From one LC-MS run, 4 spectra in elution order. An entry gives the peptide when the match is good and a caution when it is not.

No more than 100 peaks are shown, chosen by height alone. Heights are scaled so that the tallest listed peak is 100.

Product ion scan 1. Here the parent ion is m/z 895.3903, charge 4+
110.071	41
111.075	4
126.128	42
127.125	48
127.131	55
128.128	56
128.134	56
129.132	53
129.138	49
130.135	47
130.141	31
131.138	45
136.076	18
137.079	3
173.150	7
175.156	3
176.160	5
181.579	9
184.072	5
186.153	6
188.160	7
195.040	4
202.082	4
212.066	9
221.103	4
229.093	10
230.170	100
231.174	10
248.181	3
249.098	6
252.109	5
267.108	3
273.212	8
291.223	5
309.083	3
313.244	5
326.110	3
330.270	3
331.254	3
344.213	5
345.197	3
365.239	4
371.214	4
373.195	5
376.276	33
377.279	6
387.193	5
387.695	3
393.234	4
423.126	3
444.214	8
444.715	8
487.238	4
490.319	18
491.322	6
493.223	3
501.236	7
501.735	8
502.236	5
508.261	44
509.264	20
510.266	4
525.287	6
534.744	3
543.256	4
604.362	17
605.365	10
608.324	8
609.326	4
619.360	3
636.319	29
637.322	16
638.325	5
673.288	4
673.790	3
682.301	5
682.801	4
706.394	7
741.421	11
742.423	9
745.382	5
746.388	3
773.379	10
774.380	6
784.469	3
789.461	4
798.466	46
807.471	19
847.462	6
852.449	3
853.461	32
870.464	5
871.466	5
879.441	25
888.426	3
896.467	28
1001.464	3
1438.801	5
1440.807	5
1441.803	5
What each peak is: 110.071 (Imm-H), 111.075 (Imm-H 13C), 126.128 (reporter ion), 127.125 (reporter ion), 127.131 (reporter ion), 128.128 (reporter ion), 128.134 (reporter ion), 129.132 (reporter ion), 129.138 (reporter ion), 130.135 (reporter ion), 130.141 (reporter ion), 131.138 (reporter ion), 136.076 (Imm-Y), 137.079 (Imm-Y 13C), 230.170 (cleaved tag), 231.174 (cleaved tag 13C), 365.239 (a1), 371.214 (y4++), 376.276 (y1), 377.279 (y1 13C), 387.193 (b4++), 387.695 (b4++ 13C), 393.234 (b1), 444.214 (b5++), 444.715 (b5++ 13C), 490.319 (y2), 491.322 (y2 13C), 501.236 (b6++), 501.735 (b6++ 13C), 502.236 (b6++ 13C2), 508.261 (b2), 509.264 (b2 13C), 510.266 (b2 13C2), 604.362 (y3), 605.365 (y3 13C), 608.324 (a3), 609.326 (a3 13C), 636.319 (b3), 637.322 (b3 13C), 638.325 (b3 13C2), 741.421 (y4), 742.423 (y4 13C), 745.382 (a4), 746.388 (a4 13C), 773.379 (b4), 774.380 (b4 13C), 852.449 (y5-H2O), 870.464 (y5), 871.466 (y5 13C), 1001.464 (b6)
Peptide: [+229.1629]-YDQHNNM[+15.9949]YDYNNNNNNSNAYEHNNK[+229.1629] - fairly high
Protein: Pre-mRNA-splicing regulator, putative (PF3D7_1230800, Q8I5B2) | Location: 325-349 | Precursor neutral mass: 3577.532 Da

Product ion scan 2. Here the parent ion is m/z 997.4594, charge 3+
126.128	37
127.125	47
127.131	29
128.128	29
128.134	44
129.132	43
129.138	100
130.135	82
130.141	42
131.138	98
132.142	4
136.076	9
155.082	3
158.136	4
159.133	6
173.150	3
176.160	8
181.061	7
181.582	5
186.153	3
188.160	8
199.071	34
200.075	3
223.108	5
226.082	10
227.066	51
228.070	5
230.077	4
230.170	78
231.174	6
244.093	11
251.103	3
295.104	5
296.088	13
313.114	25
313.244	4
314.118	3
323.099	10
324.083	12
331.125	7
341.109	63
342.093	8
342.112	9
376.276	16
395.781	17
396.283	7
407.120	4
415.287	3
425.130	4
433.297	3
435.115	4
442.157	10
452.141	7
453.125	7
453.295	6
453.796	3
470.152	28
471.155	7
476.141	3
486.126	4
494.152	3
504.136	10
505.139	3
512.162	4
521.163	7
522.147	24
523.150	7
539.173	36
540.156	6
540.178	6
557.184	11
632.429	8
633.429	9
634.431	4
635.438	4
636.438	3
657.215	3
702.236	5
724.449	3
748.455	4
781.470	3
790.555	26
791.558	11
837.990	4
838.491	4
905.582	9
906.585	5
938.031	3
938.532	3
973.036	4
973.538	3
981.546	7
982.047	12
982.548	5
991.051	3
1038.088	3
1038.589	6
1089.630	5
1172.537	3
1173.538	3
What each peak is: 126.128 (reporter ion), 127.125 (reporter ion), 127.131 (reporter ion), 128.128 (reporter ion), 128.134 (reporter ion), 129.132 (reporter ion), 129.138 (reporter ion), 130.135 (reporter ion), 130.141 (reporter ion), 131.138 (reporter ion), 132.142 (reporter ion 13C), 136.076 (Imm-Y), 227.066 (b2-H3PO4), 228.070 (b2-H3PO4 13C), 230.170 (cleaved tag), 231.174 (cleaved tag 13C), 313.114 (int(NES-H2O)), 314.118 (int(NES-H2O) 13C), 331.125 (int(NES)), 341.109 (b3-H3PO4), 342.112 (b3-H3PO4 13C), 376.276 (y1), 395.781 (y3++), 396.283 (y3++ 13C), 453.295 (y4++), 453.796 (y4++ 13C), 470.152 (b4-H3PO4), 471.155 (b4-H3PO4 13C), 557.184 (b5-H3PO4), 790.555 (y3), 791.558 (y3 13C), 837.990 (y9-H3PO4++), 838.491 (y9-H3PO4++ 13C), 905.582 (y4), 906.585 (y4 13C), 938.031 (y11-H3PO4++), 938.532 (y11-H3PO4++ 13C), 981.546 (y12-H3PO4++), 982.047 (y12-H3PO4++ 13C), 982.548 (y12-H3PO4++ 13C2), 1038.088 (y13-H3PO4++), 1038.589 (y13-H3PO4++ 13C), 1089.630 (y6-H3PO4)
Peptide: [+42.0106]-S[+79.9663]DNESYISAENNK[+229.1629]S[+79.9663]DDGK[+229.1629]K[+229.1629] - high
Protein: CRAL/TRIO domain-containing protein, putative (PF3D7_0920700, Q8I2U6) | Location: 2-20 | Precursor neutral mass: 2989.356 Da

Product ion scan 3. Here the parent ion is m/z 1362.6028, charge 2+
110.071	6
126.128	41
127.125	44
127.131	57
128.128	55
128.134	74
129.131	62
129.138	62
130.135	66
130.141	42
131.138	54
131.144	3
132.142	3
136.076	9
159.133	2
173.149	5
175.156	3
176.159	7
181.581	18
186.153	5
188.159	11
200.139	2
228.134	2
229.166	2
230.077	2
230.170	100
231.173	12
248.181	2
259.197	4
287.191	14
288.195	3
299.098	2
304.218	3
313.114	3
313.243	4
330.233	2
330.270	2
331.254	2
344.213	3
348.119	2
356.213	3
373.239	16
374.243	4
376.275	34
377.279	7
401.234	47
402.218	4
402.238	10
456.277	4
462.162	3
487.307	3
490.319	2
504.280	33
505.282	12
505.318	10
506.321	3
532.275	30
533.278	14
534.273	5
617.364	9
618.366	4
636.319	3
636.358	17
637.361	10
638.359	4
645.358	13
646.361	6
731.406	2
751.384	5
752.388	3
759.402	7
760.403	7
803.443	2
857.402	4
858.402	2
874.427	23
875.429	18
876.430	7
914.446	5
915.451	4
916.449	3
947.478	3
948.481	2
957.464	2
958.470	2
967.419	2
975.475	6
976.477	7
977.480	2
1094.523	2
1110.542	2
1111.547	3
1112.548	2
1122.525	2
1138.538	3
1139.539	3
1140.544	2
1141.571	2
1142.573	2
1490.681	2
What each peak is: 126.128 (reporter ion), 127.125 (reporter ion), 127.131 (reporter ion), 128.128 (reporter ion), 128.134 (reporter ion), 129.131 (reporter ion), 129.138 (reporter ion), 130.135 (reporter ion), 130.141 (reporter ion), 131.138 (reporter ion), 131.144 (reporter ion), 132.142 (reporter ion 13C), 136.076 (Imm-Y), 200.139 (int(IN-CO)), 228.134 (int(IN)), 230.077 (int(ND)), 230.170 (cleaved tag), 231.173 (cleaved tag 13C), 259.197 (a1), 287.191 (b1), 288.195 (b1 13C), 373.239 (a2), 374.243 (a2 13C), 376.275 (y1), 377.279 (y1 13C), 401.234 (b2), 402.238 (b2 13C), 487.307 (y2-H2O), 504.280 (a3), 505.282 (a3 13C), 505.318 (y2), 506.321 (y2 13C), 532.275 (b3), 533.278 (b3 13C), 617.364 (a4), 618.366 (a4 13C), 636.358 (y3), 637.361 (y3 13C), 638.359 (y3 13C2), 645.358 (b4), 646.361 (b4 13C), 731.406 (a5), 751.384 (y4), 752.388 (y4 13C), 759.402 (b5), 760.403 (b5 13C), 857.402 (b6-NH3), 858.402 (b6-NH3 13C), 874.427 (b6), 875.429 (b6 13C), 876.430 (b6 13C2), 914.446 (y5), 915.451 (y5 13C), 916.449 (y5 13C2), 947.478 (a7), 948.481 (a7 13C), 957.464 (b7-H2O), 958.470 (b7-H2O 13C), 975.475 (b7), 976.477 (b7 13C), 977.480 (b7 13C2), 1110.542 (a8), 1111.547 (a8 13C), 1112.548 (a8 13C2), 1138.538 (b8), 1139.539 (b8 13C), 1140.544 (b8 13C2), 1141.571 (y7), 1142.573 (y7 13C)
Peptide: [+229.1629]-GNMINDTYYS[+79.9663]DNIYDMEK[+229.1629] - low / [+229.1629]-GNMINDTYY[+79.9663]SDNIYDMEK[+229.1629] - low
Localization is not certain.
Protein: Cyclic amine resistance locus protein (PF3D7_0321900, C0H483) | Location: 368-385 | Precursor neutral mass: 2723.191 Da

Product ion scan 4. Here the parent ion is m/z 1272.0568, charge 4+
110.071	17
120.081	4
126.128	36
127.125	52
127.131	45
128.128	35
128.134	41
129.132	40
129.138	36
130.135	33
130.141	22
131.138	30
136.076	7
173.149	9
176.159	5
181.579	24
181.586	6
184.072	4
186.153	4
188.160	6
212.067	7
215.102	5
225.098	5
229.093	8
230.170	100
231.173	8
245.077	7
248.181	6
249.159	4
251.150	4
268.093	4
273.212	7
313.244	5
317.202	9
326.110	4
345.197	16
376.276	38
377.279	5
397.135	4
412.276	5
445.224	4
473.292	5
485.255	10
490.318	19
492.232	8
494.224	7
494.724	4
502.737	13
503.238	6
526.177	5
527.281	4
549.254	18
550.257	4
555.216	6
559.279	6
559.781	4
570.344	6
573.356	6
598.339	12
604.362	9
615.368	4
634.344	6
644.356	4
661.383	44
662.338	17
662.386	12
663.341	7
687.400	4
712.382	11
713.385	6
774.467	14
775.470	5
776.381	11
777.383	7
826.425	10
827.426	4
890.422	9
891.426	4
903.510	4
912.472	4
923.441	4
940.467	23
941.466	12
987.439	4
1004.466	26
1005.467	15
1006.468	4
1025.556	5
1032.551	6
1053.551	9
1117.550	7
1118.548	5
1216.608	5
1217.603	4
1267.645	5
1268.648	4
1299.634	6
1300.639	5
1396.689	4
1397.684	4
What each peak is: no assignments
Peptide: unidentified
Precursor neutral mass: 5084.198 Da

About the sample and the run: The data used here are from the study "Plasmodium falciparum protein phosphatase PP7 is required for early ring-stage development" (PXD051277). The sample was obtained from Plasmodium falciparum 3D7. Experimental condition: strain: 3D7 DiCre PP7-HA:loxP; material: schizonts (saponin-lysed parasite pellet); medium: RPMI 1640 with Albumax II in human erythrocytes; extract: SMOAC phosphopeptide enrichment, basic reversed-phase fractionation; tmt channels: vehicle (DMSO) vs rapamycin-induced PP7 disruption, 5 each; fraction: fraction 4. Proteolysis was carried out with trypsin. The measurements used Orbitrap Eclipse as the mass spectrometer and HCD for fragmentation.